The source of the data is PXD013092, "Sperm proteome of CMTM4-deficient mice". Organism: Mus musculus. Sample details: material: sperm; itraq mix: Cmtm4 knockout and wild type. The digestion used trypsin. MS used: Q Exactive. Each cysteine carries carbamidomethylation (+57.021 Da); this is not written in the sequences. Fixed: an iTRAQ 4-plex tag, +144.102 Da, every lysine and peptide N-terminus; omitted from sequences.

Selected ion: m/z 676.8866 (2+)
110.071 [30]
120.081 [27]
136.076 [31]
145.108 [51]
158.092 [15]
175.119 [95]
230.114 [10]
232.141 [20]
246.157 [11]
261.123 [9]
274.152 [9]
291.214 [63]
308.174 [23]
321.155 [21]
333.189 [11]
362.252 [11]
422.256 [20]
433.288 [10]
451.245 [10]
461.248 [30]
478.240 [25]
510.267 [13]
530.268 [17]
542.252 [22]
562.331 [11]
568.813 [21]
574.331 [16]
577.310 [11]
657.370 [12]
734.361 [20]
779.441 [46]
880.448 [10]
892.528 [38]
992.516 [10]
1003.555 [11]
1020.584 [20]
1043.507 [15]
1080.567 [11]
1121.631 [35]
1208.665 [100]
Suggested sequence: STQLTLQVYR
Posterior probability: 99%
Source protein: Tripartite motif-containing protein 14 (Trim14, Q8BVW3) | Protein positions: 134-143 | Species: Mus musculus | Order not shown by the fragments: T5-Y9
Interpreted peaks:
136.076	imm Y
145.108	whole tag
158.092	y1-17
175.119	y1
230.114	TQ internal
232.141	b1
321.155	y2-17
333.189	b2
461.248	b3
574.331	b4
657.370	b5-18
779.441	y6
892.528	y7
1003.555	y8-17
1020.584	y8
1121.631	y9